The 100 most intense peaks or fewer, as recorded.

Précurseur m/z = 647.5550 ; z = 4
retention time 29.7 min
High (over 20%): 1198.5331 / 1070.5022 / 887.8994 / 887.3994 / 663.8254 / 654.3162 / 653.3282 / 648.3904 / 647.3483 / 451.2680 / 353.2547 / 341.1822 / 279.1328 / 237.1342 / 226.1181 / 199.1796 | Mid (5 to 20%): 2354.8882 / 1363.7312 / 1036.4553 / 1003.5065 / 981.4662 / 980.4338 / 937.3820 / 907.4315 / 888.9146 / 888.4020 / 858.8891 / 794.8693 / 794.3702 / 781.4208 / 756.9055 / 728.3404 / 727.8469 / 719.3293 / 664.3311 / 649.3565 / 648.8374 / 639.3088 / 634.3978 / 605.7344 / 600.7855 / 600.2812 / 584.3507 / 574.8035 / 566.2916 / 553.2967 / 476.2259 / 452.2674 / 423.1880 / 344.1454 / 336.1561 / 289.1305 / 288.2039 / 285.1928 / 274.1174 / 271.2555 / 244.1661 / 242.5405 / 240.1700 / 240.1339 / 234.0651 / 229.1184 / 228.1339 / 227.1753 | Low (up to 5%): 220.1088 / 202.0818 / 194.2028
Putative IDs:
1. (+43.01)-KILDDWGETC(+57.02)KGC(+57.02)AEKSDYIR [high, 95%]
Mods: carbamylation on the N-terminus, carbamidomethylation on C10 and carbamidomethylation on C13 | Theoretical neutral mass: 2586.1843 Da | Matched intensity: 27% | Bond coverage: 11 of 20 | Protein match: Mesencephalic astrocyte-derived neurotrophic factor (MANF, P55145) | Measured neutral mass: 2586.191 Da | Residues whose order the peaks leave open: K1-I2, L3-D5, T9-C10, K11-E15, I20-R21
Assigned peaks: 653.3282 [y5]; 451.2680 [y3]; 887.3994 [y15(2+)]; 887.8994 [y15(2+) 13C]; 663.8254 [y11(2+)]; 888.4020 [y15(2+) 13C2]; 794.8693 [y13(2+) 13C]; 566.2916 [y4]; 794.3702 [y13(2+)]; 781.4208 [y6]; 980.4338 [y16(2+)]; 285.1928 [b2]; 344.1454 [internal LDD]; 664.3311 [y11(2+) 13C]; 858.8891 [y14(2+)]; 452.2674 [y3 13C]; 288.2039 [y2]

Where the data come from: The sample is from Homo sapiens. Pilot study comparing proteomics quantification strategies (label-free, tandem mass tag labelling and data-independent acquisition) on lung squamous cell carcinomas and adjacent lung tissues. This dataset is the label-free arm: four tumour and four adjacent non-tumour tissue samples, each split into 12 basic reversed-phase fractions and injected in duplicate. Sample conditions: material: lung tissue; clinical group: lung squamous cell carcinoma tumor; method: label-free LC-MS/MS, Q Exactive, basic reversed-phase fractionation; fraction: bRPLC fraction 02. enzyme=trypsin. Precursors were fragmented using HCD.